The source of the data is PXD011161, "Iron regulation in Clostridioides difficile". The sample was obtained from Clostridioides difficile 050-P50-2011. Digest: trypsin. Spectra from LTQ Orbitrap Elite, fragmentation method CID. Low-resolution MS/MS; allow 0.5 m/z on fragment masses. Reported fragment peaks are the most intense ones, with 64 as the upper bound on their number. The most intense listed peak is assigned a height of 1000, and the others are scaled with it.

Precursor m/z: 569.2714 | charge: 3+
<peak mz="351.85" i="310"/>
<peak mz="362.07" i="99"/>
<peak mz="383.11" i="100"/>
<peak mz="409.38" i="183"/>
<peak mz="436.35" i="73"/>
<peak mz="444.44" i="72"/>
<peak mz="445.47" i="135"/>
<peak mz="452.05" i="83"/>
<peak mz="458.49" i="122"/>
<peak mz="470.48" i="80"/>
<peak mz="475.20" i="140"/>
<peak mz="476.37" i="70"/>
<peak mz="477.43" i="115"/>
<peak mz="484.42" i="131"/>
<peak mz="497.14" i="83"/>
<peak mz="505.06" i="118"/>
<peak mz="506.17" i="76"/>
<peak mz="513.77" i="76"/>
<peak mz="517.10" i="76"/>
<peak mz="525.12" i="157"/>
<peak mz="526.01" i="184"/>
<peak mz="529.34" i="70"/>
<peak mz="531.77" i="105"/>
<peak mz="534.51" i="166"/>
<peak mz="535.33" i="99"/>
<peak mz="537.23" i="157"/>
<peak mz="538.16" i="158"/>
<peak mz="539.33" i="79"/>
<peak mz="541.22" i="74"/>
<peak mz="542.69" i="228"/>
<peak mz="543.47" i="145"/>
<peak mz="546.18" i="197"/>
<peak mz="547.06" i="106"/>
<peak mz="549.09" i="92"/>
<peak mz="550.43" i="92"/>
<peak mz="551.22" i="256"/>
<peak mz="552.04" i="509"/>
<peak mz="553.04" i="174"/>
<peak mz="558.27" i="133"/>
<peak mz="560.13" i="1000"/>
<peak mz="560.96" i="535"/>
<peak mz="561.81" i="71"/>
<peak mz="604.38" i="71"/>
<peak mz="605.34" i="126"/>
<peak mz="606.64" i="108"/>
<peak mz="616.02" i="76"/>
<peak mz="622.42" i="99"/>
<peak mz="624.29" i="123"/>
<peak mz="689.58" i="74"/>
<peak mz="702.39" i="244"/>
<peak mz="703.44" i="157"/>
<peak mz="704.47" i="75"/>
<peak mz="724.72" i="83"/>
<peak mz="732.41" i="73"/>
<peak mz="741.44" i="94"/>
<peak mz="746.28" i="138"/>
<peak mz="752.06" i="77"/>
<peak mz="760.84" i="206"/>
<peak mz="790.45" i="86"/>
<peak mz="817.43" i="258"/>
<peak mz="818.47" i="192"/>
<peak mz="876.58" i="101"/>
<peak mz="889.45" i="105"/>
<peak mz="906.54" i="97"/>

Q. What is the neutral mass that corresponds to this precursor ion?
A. 1704.792 Da, which is the difference m/z − 1.00728 multiplied by 3.

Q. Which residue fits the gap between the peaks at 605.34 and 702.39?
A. The match is proline (P): gap 97.05, residue mass 97.05.

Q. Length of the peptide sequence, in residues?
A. Residues: 16.

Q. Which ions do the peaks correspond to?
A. 351.85 (y6^2); 362.07 (y3); 436.35 (b9-H2O^2); 445.47 (b9^2); 551.22 (b11^2); 604.38 (b6-H2O); 605.34 (y5); 622.42 (b6); 624.29 (y11^2); 702.39 (y6); 790.45 (b8); 817.43 (y7); 889.45 (b9)

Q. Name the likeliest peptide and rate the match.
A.
1) SVNGTYPAVDPENTNK | 99%

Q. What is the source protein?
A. Flagellar biosynthesis protein FlhA (flhA, A0AB74QEE4), residues 604 to 619.

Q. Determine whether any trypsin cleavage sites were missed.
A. Zero missed sites.

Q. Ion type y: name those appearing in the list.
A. y3, y5, y6, y7 and y11.

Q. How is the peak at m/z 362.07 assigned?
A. The peak at m/z 362.07 is assigned to y3, which represents the last 3 residues (TNK), charge 1+.